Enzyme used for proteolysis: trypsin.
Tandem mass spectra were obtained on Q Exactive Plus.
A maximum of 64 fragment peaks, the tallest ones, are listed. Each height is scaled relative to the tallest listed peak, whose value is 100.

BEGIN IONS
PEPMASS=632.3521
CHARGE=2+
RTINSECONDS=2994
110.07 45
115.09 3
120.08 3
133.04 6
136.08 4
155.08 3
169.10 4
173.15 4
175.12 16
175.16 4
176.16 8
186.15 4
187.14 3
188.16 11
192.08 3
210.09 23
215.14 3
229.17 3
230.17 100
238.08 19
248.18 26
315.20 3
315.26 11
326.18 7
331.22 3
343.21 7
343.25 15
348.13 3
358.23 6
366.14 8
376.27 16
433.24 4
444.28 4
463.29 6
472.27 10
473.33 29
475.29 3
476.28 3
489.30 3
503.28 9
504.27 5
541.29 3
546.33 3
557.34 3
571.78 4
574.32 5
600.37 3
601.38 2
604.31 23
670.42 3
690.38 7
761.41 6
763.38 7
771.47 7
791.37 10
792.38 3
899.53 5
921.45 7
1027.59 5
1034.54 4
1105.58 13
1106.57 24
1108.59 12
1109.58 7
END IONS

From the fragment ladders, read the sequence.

The precursor appears at m/z 632.3521 with charge 2+; its neutral mass is 1262.690 Da.

Here is the y series, read from the C-terminus and starting from water plus a proton (19.018):
y1 376.27: +357.25 = K(+229.16)
y2 473.33: +97.06 = P
y4 690.38: +217.05 = a gap, perhaps C(+57.02) + G
y5 761.41: +71.03 = A
y6 921.45: +160.04 = C(+57.02)
Delta mass, final y ion to intact peptide (MH+): 342.25 = L/I with the terminal +229.16

Reading the b ions from the N-terminus, with a proton (1.007) as the start:
b1 343.25: +342.24 = L/I with the terminal +229.16
b2 503.28: +160.03 = C(+57.02)
b3 574.32: +71.04 = A
b5 791.37: +217.05 = a gap, perhaps C(+57.02) + G
Delta (MH+ - H2O - last b): 454.32 = a gap, perhaps K(+229.16) + P

So far the sequence reads (+229.16)-LC(+57.02)A<gap 217.05>PK(+229.16), with masses in place of the unread parts. Mass does not tell L from I, so L stands for either.

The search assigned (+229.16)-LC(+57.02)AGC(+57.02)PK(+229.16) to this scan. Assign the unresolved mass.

GC(+57.02) weighs 217.052, for the gap of 217.05.
Calculated mass 1262.688 Da; observed 1262.690 Da.

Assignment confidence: probable
Peak identities: 133.04 C(cam) immonium | 230.17 intact tag | 315.26 a1 | 343.25 b1 | 376.27 y1 | 473.33 y2 | 475.29 a2 | 503.28 b2 | 546.33 a3 | 574.32 b3 | 690.38 y4 | 761.41 y5 | 763.38 a5 | 791.37 b5 | 921.45 y6